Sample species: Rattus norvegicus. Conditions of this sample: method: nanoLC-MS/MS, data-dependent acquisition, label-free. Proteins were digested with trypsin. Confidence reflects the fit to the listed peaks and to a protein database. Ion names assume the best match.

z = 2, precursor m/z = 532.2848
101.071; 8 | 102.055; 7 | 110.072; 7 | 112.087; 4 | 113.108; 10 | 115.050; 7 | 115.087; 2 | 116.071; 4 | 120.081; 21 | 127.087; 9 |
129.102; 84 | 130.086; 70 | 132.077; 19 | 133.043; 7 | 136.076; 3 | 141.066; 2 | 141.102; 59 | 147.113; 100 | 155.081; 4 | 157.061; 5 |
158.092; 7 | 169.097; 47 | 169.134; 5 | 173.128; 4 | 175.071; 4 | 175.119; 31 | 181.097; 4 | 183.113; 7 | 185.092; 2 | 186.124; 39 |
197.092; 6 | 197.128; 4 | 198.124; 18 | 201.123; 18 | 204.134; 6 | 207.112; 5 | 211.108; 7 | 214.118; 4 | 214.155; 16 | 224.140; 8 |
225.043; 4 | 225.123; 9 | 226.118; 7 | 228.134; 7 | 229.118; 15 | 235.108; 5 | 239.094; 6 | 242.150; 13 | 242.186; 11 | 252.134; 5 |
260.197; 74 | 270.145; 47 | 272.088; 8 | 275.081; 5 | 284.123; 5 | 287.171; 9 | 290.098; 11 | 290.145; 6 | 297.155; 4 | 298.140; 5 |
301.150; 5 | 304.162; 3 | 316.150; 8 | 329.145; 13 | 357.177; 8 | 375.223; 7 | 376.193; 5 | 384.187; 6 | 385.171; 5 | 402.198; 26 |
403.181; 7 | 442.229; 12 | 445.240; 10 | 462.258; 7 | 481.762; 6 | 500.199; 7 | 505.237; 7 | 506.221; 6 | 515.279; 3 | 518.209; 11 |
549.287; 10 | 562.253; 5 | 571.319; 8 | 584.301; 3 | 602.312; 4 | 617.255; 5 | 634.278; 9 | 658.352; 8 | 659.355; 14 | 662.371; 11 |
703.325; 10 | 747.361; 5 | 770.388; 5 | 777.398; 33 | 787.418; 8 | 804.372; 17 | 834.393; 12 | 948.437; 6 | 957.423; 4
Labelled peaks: y_1 at 147.113, y_2 at 260.197, y_3 at 375.223, y_4 at 462.258, y_5 at 549.287, y_6 at 662.371, y_7 at 777.398, y_8 2+ at 481.762, b_2 at 287.171, b_3 at 402.198, b_4 at 515.279, b_5 at 602.312, b_7 at 804.372, y_1-H2O at 129.102, y_1-NH3 at 130.086, y_2-H2O at 242.186, b_2-NH3 at 270.145, b_3-H2O at 384.187, b_3-NH3 at 385.171, b_5-H2O at 584.301, int(SSD-H2O) at 272.088, int(SSD) at 290.098, int(DLS-H2O) at 298.140, int(DLS) at 316.150, int(DLSS) at 403.181
Possible sequences:
1. TK(cam)DLSSDIK: 65%
2. (cam)-TKDLSSDIK: 25%
Measured neutral mass: 1062.555 Da